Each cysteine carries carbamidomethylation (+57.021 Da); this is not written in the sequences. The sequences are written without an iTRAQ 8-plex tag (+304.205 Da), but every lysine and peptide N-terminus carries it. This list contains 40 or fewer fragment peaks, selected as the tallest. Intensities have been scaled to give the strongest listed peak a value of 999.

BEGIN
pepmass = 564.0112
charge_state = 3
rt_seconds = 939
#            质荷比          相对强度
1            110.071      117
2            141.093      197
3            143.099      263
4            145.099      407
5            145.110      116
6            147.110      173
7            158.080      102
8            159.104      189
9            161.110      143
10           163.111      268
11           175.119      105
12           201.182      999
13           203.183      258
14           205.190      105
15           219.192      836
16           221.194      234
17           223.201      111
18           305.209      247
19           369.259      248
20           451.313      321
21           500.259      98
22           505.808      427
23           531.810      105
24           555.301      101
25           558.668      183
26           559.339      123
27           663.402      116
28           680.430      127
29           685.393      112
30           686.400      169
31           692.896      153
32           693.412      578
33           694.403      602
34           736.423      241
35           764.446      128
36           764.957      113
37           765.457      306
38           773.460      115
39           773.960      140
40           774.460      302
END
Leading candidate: KSADQTK (confidence 90%)
Mods: only the fixed ones
Precursor mass error: -4.2 ppm
Share of listed intensity explained: 13%
Backbone bonds with an ion: 3 of 6
Source protein: Transmembrane protein 209 (C7M84_004725, A0A3R7MAN5)
Location: 15-21
Organism: Penaeus vannamei
Precursor neutral mass: 1689.012 Da
Stretches of unproven order: S2-D4, Q5-T6
Fragment ions:
b1 2+: 369.259
y1: 451.313
b4 2+: 505.808
y3-NH3: 663.402
y3: 680.430

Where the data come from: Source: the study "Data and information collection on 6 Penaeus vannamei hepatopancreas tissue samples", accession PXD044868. Source species: Penaeus vannamei. Experimental condition: material: hepatopancreas; treatment: white spot syndrome virus infection; time: 12 h post infection. Digestion enzyme: trypsin. MS used: Q Exactive HF.